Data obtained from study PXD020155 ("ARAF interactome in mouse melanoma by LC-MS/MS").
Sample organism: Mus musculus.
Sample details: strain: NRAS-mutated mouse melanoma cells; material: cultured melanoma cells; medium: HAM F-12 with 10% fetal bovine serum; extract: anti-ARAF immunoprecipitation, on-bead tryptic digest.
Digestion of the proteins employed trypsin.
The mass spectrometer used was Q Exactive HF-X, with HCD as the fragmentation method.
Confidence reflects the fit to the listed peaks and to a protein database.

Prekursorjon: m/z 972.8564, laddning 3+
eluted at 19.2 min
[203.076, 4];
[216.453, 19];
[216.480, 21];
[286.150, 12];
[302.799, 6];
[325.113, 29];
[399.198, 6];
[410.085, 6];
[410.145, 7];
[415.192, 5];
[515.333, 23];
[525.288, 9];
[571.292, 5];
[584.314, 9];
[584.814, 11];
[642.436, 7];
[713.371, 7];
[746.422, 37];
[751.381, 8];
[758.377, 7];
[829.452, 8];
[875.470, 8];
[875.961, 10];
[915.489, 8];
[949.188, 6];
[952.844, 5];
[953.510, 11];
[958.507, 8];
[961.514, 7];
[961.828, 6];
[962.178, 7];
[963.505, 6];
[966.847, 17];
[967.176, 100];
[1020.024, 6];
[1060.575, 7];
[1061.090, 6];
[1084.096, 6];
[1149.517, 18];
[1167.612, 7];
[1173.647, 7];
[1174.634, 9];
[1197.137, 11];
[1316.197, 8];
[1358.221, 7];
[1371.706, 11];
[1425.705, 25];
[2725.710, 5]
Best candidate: REERPENKKPVKPQSSFKPENHVR - strong
Modified residues: none | Chemical formula: C126H206N42O38 | Calculated mass: 2915.5478 Da | Explained intensity: 52% | Bonds covered: 9 of 23 | Protein match: Protein PRRC2C (Prrc2c, Q3TLH4) | Residues: 1262-1285 | Species: Mus musculus | Residues whose order the peaks leave open: R1-E2, P5-E6, N7-K9, P10-K12, P13-K18, P19-E20, N21-V23
Identified fragments:
ion	m/z
b2	286.150
b6++	399.198
b3	415.192
y4	525.288
b4	571.292
b9++	584.314
b9++ isotope	584.814
y12++	713.371
b12++	746.422
y6	751.381
y15++	875.470
prec-H2O+++	966.847
prec-NH3+++	967.176
y18++	1060.575
b9	1167.612
y20++	1173.647
y22++	1316.197
b23++	1371.706
y12	1425.705